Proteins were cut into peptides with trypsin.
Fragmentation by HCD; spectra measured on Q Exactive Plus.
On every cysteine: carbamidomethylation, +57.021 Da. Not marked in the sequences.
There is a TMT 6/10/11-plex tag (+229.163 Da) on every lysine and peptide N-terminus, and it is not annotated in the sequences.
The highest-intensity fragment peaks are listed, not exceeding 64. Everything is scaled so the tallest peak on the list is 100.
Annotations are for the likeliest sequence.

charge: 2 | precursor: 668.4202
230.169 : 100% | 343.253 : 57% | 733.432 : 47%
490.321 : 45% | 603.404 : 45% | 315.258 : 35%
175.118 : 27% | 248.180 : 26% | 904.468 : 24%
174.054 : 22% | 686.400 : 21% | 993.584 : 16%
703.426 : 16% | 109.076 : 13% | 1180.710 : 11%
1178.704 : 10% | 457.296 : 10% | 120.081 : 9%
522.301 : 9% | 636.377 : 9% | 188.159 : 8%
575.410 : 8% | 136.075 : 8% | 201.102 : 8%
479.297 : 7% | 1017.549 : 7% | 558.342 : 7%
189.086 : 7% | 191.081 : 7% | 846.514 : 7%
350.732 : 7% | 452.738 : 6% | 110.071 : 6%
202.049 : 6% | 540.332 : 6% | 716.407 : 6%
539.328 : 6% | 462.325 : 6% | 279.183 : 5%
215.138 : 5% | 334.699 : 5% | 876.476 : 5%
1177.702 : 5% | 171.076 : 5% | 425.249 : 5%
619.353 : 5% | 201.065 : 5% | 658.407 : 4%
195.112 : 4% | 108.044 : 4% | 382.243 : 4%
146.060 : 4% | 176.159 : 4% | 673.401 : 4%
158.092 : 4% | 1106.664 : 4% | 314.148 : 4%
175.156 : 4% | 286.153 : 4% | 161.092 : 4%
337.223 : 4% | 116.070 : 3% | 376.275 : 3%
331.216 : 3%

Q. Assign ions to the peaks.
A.
175.118,y1
539.328,y5
636.377,y6
733.432,y7
846.514,y8
993.584,y9
343.253,b1
490.321,b2
603.404,b3
158.092,y1-NH3
425.249,y4-NH3
522.301,y5-NH3
619.353,y6-NH3
716.407,y7-NH3
315.258,a1
462.325,a2
575.410,a3
195.112,internal-PP
120.081,immonium F
230.169,intact tag

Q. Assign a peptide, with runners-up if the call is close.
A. IFLPPPPGIR
Confidence: almost certain
Also possible: none found

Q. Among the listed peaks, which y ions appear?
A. y1, y5, y6, y7, y8 and y9.

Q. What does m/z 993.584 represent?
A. m/z: 993.584 | Ion: y9 | Description: the last 9 residues (FLPPPPGIR), charge 1+

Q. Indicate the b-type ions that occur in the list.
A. b1, b2 and b3.

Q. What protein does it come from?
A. Probable ATP-dependent RNA helicase DHX40 (Dhx40, Q6PE54), residues 330 to 339.